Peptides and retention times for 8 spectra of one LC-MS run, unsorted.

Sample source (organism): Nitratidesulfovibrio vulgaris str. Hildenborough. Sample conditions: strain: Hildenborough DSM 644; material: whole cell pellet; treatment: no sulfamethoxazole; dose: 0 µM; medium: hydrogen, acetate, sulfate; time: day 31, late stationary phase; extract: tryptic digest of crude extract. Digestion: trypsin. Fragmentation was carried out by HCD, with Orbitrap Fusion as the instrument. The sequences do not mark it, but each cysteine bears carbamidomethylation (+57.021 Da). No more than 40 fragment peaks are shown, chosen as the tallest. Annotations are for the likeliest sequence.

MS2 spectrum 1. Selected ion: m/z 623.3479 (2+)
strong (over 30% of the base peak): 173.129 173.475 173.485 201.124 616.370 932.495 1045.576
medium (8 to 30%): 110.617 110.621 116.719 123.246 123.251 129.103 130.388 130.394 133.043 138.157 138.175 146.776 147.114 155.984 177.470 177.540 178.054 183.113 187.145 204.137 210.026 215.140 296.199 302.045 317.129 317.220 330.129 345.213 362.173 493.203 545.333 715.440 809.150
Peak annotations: 129.103 = y1-H2O, 133.043 = immonium C(cam), 147.114 = y1, 173.129 = a2, 183.113 = b2-H2O, 187.145 = int(TL-CO), 201.124 = b2, 215.140 = int(TL), 296.199 = b3-H2O, 317.129 = int(GCV), 317.220 = y3, 545.333 = y5, 616.370 = y6, 715.440 = y7, 932.495 = y9, 1045.576 = y10
Top hit: VTLGCVAEVVAK (firm, 99%)
RT (min): 59.6

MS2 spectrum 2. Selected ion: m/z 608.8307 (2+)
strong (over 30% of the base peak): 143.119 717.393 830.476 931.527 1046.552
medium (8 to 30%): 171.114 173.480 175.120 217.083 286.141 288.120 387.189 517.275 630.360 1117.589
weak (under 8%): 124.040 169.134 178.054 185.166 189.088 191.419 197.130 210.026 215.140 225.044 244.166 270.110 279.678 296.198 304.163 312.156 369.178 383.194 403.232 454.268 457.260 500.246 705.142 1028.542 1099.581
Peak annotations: 143.119 = a2, 171.114 = b2, 175.120 = y1, 189.088 = int(DT-CO), 197.130 = int(TL-H2O), 215.140 = int(TL), 217.083 = int(DT), 270.110 = int(ADT-H2O), 286.141 = b3, 288.120 = int(ADT), 304.163 = y2, 369.178 = b4-H2O, 387.189 = b4, 403.232 = y3, 457.260 = y8-H2O 2+, 500.246 = y4-NH3, 517.275 = y4, 630.360 = y5, 717.393 = y6, 830.476 = y7, 931.527 = y8, 1028.542 = y9-H2O, 1046.552 = y9, 1099.581 = y10-H2O, 1117.589 = y10
Top hit: VADTLSLNVER (firm, 99%)
RT (min): 45.1

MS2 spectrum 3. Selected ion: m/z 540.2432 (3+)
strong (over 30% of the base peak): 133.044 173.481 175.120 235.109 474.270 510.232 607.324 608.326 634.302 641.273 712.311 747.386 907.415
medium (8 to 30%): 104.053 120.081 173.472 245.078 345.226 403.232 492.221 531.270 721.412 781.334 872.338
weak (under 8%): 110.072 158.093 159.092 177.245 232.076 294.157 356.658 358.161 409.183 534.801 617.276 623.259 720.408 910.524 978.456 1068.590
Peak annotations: 104.053 = immonium M, 110.072 = immonium H, 133.044 = immonium C(cam), 158.093 = y1-NH3, 175.120 = y1, 232.076 = int(AC), 294.157 = b3, 356.658 = b7 2+, 403.232 = y3, 409.183 = b4, 474.270 = y4, 492.221 = b5-H2O, 510.232 = b5, 617.276 = y5-NH3, 623.259 = b6-H2O, 634.302 = y5, 641.273 = b6, 712.311 = b7, 747.386 = y6, 872.338 = b8, 907.415 = y7, 978.456 = y8
Top hit: HGVDTMACICAIDR (firm, 99%)
Probable co-eluting peptide: EDLIFDLGR, charge 2, m/z 539.28; its peaks: 245.078 = b2, 345.226 = y3, 358.161 = b3, 607.324 = y5, 720.408 = y6
RT (min): 79.2

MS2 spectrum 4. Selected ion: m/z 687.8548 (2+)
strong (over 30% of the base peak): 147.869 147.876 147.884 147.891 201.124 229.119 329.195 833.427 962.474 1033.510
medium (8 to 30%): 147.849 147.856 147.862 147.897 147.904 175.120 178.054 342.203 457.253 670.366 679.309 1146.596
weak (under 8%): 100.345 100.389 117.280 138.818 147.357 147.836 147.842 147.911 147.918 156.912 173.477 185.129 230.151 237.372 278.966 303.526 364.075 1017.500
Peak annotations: 175.120 = y1, 185.129 = int(LA), 201.124 = a2, 229.119 = b2, 329.195 = y3, 342.203 = b3, 457.253 = y4, 670.366 = y6, 833.427 = y7, 962.474 = y8, 1033.510 = y9, 1146.596 = y10
Top hit: DILAEYNVQPGR (firm, 99%)
RT (min): 54.6

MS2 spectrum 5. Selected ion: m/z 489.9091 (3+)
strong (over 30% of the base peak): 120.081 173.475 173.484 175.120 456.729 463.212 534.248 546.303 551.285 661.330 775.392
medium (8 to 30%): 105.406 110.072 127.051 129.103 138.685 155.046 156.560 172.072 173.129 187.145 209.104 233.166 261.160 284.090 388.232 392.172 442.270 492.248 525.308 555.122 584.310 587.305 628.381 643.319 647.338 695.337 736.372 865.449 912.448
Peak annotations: 110.072 = immonium H, 155.046 = b2-NH3, 172.072 = b2, 175.120 = y1, 284.090 = b3-NH3, 392.172 = y3, 456.729 = y9 2+, 463.212 = y4, 492.248 = y10 2+, 534.248 = y5, 584.310 = y12 2+, 647.338 = y6, 775.392 = y8, 912.448 = y9
Top hit: GNEAIAHGALAAGCR (firm, 99%)
Probable co-eluting peptide: KLEAM[Oxidation]FADGTVNR, charge 3, m/z 489.91; its peaks: 388.232 = y3, 442.270 = b4, 546.303 = y5, 661.330 = y6, 736.372 = b6
RT (min): 59.5

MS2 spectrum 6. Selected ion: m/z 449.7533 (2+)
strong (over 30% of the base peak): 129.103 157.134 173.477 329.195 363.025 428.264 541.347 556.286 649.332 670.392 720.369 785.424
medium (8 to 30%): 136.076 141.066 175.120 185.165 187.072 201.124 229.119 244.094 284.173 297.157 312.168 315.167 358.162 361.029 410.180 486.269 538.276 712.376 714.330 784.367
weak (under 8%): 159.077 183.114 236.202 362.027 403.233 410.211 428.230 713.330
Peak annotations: 175.120 = y1, 201.124 = a2, 229.119 = b2, 312.168 = y3-NH3, 329.195 = y3, 358.162 = b3, 428.264 = y4, 541.347 = y5, 670.392 = y6, 785.424 = y7
Top hit: LDELVPGR (firm, 99%)
RT (min): 34.1

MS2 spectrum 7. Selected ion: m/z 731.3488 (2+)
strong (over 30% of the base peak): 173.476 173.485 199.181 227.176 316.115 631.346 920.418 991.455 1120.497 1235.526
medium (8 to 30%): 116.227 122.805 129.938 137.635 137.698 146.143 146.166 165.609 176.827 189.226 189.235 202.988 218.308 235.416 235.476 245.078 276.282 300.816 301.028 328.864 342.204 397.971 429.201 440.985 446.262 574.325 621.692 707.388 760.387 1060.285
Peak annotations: 199.181 = a2, 227.176 = b2, 245.078 = int(DE), 316.115 = int(DEA), 342.204 = b3, 429.201 = int(IDEA), 446.262 = y4, 574.325 = y6, 631.346 = y7, 760.387 = y8, 920.418 = y9, 991.455 = y10, 1120.497 = y11, 1235.526 = y12
Top hit: LIDEACEGGADAIK (firm, 99%)
RT (min): 37.3

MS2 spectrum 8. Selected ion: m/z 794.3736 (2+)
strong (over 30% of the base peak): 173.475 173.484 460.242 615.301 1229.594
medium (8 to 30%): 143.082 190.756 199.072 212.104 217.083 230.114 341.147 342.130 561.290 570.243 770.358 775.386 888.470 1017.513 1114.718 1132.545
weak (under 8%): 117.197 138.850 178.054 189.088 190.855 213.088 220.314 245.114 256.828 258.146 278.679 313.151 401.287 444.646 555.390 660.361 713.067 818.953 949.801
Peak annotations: 143.082 = b2, 189.088 = int(SE-CO), 199.072 = int(SE-H2O), 212.104 = b3-H2O, 213.088 = int(PD), 217.083 = int(SE), 230.114 = b3, 245.114 = y2-NH3, 341.147 = b4-H2O, 342.130 = int(EPD), 460.242 = y4, 561.290 = y5, 570.243 = int(PDEID), 615.301 = y11 2+, 660.361 = y6, 775.386 = y7, 888.470 = y8, 1017.513 = y9, 1132.545 = y10, 1229.594 = y11
Top hit: AASEPDEIDVTPTDK (firm, 99%)
RT (min): 29.3